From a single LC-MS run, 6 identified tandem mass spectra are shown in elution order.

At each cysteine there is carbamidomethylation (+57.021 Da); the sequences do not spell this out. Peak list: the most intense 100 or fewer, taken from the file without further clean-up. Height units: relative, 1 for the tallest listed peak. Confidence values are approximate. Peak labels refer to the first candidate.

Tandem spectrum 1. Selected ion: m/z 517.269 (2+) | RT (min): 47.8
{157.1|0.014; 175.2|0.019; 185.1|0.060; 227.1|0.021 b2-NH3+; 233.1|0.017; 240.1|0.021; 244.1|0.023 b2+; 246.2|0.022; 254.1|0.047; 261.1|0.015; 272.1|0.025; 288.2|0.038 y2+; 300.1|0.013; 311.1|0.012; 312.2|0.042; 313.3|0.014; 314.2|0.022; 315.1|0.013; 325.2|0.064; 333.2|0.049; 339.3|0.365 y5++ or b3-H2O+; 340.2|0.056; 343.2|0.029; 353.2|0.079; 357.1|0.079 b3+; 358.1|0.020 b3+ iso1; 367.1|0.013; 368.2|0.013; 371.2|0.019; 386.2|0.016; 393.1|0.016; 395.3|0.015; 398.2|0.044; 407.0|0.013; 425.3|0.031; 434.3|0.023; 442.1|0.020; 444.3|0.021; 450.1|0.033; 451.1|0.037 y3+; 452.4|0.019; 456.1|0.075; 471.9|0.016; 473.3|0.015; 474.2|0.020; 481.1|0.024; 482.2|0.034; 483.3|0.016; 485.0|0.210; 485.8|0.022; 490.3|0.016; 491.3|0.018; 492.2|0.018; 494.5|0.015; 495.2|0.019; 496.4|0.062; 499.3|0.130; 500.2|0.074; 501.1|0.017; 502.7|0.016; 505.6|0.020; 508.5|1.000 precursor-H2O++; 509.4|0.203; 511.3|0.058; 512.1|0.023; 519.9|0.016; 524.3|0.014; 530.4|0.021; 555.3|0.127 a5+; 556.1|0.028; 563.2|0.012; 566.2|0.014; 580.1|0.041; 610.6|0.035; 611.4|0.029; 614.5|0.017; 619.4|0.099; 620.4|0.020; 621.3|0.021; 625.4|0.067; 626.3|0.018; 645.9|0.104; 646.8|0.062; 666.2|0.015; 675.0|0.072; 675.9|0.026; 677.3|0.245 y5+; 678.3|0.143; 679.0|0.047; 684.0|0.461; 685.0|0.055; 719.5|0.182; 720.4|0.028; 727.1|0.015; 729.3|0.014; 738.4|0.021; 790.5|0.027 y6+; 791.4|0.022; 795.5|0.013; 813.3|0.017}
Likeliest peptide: QDIPEYIR, confident, 99%
Calculated mass: 1032.5240 Da | Backbone bonds with an ion: 4 of 7 | Precursor neutral mass: 1032.523 Da

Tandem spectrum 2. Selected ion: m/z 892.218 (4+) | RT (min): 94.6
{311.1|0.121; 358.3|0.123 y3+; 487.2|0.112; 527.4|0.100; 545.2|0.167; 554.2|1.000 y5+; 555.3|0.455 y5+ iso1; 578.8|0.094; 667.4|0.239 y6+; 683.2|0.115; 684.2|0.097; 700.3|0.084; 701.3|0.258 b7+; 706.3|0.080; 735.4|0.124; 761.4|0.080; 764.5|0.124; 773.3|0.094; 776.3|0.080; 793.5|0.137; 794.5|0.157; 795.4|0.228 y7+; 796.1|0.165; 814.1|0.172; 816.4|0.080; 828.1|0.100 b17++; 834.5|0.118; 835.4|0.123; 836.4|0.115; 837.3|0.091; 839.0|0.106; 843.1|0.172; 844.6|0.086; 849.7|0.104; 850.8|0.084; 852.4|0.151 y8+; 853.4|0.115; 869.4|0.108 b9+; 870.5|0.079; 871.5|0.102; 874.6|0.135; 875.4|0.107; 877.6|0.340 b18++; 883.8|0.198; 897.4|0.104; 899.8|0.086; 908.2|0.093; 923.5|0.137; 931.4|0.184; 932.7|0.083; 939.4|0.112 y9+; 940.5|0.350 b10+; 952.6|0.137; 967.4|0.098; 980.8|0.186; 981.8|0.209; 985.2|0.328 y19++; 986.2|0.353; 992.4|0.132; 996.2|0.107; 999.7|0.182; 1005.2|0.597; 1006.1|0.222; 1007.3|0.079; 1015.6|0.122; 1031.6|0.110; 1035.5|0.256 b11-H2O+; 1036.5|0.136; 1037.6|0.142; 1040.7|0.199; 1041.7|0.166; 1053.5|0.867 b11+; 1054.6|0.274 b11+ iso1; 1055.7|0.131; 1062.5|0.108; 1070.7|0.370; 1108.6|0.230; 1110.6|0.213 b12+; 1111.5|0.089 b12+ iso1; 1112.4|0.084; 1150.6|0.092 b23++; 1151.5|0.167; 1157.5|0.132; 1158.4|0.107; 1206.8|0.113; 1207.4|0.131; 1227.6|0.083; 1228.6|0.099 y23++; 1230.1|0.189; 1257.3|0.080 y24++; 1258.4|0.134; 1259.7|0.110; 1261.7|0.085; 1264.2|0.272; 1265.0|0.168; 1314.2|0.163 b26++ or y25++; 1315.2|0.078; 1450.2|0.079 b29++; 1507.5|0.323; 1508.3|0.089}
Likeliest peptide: TIATENAPAAIGPYVQGVDLGNM[Oxidation]IITSGQIPVNPK, probable, 90%
Calculated mass: 3564.8498 Da | Backbone bonds with an ion: 15 of 34 | Precursor neutral mass: 3564.843 Da

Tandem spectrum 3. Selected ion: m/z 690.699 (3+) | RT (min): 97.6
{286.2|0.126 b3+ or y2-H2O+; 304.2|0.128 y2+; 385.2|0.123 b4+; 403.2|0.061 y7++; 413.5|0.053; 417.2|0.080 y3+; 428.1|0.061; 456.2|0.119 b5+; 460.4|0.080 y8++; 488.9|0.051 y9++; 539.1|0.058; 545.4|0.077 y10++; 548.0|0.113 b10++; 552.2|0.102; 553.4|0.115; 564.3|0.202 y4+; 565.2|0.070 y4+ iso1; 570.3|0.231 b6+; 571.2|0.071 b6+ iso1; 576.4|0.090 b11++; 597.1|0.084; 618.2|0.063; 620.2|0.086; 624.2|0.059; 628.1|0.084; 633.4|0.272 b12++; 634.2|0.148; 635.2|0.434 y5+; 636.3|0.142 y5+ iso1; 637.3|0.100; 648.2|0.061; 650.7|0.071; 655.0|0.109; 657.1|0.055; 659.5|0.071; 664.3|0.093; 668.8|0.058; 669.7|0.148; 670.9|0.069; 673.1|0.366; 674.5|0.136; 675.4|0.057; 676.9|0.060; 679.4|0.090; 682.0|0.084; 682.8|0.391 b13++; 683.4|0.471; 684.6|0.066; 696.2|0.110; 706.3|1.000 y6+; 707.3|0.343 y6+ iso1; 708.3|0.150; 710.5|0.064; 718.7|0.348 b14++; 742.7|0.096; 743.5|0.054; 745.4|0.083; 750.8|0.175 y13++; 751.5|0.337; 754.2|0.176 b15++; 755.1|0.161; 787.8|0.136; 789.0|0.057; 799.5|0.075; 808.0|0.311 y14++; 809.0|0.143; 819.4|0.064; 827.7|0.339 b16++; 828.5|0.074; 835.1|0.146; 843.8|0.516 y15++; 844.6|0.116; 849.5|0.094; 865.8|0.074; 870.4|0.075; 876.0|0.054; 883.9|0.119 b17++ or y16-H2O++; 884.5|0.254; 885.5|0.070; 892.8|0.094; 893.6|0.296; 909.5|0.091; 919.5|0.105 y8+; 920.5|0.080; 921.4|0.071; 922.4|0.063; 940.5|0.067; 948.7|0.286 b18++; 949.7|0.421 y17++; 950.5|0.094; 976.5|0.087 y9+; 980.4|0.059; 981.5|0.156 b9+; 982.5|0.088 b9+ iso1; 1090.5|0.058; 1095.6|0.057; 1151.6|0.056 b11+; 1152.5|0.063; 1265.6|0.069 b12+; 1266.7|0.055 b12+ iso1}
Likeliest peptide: TALVANPWQLGNVAAM[Oxidation]LER, confident, 99%
Calculated mass: 2069.0728 Da | Backbone bonds with an ion: 14 of 18 | Precursor neutral mass: 2069.075 Da

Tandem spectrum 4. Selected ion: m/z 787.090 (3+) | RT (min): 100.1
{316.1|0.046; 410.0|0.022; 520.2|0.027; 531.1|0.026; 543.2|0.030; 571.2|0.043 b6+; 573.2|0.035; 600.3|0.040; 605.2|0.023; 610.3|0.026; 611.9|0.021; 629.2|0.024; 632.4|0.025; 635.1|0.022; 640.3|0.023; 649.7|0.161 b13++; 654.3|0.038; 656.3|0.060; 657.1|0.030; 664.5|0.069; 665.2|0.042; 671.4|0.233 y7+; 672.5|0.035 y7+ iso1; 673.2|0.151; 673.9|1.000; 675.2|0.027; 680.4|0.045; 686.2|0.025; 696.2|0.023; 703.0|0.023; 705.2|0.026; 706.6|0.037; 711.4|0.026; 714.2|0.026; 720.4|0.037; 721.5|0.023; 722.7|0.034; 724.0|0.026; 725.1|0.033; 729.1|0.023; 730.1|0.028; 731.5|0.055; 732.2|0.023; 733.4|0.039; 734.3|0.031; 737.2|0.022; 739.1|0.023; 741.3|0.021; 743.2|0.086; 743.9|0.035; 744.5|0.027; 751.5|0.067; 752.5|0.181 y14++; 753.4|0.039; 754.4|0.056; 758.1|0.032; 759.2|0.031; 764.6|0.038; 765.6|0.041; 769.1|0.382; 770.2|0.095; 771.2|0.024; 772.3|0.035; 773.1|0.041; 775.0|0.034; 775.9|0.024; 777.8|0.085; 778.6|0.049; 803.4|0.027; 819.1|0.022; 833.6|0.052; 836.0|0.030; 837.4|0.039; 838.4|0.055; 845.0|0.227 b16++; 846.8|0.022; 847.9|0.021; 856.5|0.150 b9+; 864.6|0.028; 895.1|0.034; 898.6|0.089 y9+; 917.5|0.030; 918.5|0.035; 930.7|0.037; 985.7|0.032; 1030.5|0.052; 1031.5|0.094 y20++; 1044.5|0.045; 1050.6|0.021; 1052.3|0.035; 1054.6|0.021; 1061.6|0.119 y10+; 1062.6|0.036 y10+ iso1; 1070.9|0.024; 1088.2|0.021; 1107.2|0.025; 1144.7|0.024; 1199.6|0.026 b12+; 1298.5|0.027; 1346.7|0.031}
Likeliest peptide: AIIDSADGLPM[Oxidation]VVYNIPALSGVK, confident, 99%
Calculated mass: 2358.2505 Da | Backbone bonds with an ion: 7 of 22 | Precursor neutral mass: 2358.248 Da

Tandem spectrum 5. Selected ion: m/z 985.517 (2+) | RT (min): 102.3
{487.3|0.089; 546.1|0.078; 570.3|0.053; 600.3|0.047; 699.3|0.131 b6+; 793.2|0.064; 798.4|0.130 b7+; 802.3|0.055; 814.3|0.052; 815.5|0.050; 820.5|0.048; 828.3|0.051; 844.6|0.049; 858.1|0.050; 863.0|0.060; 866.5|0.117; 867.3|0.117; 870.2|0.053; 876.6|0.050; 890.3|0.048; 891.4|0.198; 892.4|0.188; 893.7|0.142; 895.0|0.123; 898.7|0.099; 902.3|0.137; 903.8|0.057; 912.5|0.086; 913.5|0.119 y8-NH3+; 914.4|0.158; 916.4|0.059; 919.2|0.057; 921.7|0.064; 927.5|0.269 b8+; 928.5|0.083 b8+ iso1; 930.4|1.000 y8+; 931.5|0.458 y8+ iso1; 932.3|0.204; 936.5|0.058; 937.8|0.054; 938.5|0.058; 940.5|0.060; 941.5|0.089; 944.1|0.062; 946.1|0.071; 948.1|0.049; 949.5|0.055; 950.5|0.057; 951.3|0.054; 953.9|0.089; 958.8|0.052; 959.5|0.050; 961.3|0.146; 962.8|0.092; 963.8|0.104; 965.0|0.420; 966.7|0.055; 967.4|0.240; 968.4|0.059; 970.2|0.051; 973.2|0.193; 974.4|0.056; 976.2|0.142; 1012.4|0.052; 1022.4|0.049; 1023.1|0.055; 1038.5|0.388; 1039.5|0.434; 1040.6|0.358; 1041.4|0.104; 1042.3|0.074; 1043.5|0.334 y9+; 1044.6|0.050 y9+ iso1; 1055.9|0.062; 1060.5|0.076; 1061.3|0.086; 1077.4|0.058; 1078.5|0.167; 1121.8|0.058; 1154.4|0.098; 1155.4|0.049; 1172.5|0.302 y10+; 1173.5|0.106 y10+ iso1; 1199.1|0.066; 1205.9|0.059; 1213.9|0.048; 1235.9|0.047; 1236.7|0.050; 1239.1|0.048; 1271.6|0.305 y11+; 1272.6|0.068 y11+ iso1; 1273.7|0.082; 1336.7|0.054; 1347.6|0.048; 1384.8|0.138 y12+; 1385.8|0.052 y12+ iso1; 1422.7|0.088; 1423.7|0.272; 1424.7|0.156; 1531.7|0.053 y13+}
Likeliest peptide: VPELFIVELPQDEAGWK, probable, 90%
Calculated mass: 1969.0197 Da | Backbone bonds with an ion: 6 of 16 | Precursor neutral mass: 1969.019 Da

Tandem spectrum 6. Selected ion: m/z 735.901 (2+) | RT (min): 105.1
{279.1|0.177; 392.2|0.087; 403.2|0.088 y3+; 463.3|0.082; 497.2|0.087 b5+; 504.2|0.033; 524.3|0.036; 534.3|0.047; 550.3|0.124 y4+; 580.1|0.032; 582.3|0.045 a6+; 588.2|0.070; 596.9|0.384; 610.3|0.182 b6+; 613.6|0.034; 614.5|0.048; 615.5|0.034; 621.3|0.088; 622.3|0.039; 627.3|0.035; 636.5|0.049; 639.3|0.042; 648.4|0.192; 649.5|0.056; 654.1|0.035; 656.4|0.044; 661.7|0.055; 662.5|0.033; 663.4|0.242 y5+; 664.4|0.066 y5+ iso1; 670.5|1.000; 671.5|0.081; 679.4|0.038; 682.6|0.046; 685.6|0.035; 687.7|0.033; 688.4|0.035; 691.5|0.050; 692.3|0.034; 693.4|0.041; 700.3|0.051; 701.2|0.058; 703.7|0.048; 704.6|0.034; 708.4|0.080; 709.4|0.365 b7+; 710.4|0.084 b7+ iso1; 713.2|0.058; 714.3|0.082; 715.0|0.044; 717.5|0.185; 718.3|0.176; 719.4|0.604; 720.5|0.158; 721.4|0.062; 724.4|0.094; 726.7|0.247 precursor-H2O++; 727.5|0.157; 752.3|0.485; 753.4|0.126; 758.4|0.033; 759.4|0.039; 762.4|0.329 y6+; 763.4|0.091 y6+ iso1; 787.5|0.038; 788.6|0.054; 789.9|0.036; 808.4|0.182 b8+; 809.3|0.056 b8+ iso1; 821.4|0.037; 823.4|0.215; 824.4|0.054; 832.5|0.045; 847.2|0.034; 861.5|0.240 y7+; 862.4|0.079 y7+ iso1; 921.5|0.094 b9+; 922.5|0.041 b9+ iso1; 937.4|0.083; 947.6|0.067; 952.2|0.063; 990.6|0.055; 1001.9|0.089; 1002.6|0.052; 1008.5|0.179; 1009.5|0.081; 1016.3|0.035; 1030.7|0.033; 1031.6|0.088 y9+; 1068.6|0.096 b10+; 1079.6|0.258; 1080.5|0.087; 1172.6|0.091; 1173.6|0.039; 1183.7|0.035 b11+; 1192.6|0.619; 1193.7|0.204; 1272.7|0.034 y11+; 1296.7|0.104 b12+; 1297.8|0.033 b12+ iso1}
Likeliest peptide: [Gln->pyro-Glu]-QSLQGLVVLM[Oxidation]DIR, confident, 99%
Calculated mass: 1469.7912 Da | Backbone bonds with an ion: 10 of 12 | Precursor neutral mass: 1469.787 Da

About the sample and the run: Material from Escherichia coli was analysed. The study asks how formylation or acetylation of initiator methionines affects their oxidation and their enzymatic reduction by methionine sulfoxide reductases. These two runs appear to be in vitro assays of a formylated MobB N-terminal substrate reduced by MsrA or by MsrB. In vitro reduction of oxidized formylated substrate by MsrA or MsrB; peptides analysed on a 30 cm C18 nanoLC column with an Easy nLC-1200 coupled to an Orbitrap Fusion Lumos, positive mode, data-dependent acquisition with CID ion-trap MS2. Protein cleavage by trypsin. The data were collected using CID fragmentation. Fragments were measured at unit resolution, so match them within 0.5 m/z.